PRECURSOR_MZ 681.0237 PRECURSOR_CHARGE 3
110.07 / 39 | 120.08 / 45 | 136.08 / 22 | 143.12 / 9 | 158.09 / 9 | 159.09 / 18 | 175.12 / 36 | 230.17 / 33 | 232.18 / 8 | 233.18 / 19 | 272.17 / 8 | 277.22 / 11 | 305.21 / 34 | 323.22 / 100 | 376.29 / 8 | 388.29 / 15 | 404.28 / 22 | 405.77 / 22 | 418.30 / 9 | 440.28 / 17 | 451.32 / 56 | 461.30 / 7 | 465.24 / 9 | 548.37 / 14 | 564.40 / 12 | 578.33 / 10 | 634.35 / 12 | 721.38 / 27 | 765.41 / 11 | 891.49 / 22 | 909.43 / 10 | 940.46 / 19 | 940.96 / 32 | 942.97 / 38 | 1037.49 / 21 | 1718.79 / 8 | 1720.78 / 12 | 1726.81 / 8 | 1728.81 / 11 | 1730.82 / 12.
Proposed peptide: (+304.21)-C(+57.02)LSEDAGLGISSTASLR
How sure: 99%
Also possible: none
PTMs: a TMTpro tag on the N-terminus and carbamidomethylation on C1; Theoretical neutral mass: 2040.0482 Da; Intensity explained: 23%; Bond coverage: 8 of 16; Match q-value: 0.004; Measured neutral mass: 2040.049 Da
Explained peaks:
175.12,y1
634.35,y6
721.38,y7
891.49,y9
465.24,b1
578.33,b2
909.43,b5
1037.49,b7
158.09,y1-NH3
305.21,intact tag

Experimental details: Sample origin: Homo sapiens. enzyme=trypsin. Instrument: Orbitrap Exploris 480; fragmentation: HCD.